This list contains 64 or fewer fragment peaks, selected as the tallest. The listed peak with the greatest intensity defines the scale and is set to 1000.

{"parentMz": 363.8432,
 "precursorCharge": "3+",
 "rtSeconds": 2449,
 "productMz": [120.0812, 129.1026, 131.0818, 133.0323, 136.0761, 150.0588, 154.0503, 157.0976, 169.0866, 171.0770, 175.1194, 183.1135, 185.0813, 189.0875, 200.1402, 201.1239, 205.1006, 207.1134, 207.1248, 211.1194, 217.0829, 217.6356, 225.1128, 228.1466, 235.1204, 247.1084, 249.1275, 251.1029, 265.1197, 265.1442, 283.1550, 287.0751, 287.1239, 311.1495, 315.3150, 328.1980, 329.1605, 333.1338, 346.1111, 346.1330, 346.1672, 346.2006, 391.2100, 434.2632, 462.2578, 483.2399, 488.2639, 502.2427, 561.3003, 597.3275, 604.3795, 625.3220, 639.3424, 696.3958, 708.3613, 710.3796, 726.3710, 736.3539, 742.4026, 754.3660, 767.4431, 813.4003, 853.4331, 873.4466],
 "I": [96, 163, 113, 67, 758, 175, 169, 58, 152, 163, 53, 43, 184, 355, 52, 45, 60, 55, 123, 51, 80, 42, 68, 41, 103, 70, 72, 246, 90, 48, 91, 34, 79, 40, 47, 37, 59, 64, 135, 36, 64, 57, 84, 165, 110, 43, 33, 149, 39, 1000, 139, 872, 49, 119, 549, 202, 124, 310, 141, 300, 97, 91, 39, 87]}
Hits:
1) SEYARPHVM (confidence 99%)
Molecular formula: C47H72N14O14S | Precursor error: +0.4 ppm | Explained intensity: 20% | Bond coverage: 6 of 8
Matched peaks:
m/z 136.0761: immonium Y
m/z 189.0875: a2
m/z 710.3796: y6
m/z 150.0588: y1
m/z 873.4466: y7
m/z 217.0829: b2
m/z 249.1275: y2
m/z 639.3424: y5
m/z 483.2399: y4

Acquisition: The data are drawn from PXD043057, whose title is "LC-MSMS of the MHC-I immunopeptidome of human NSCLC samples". Organism(s): Homo sapiens. The peptides were analyzed without enzymatic digestion. Instrument used: orbitrap.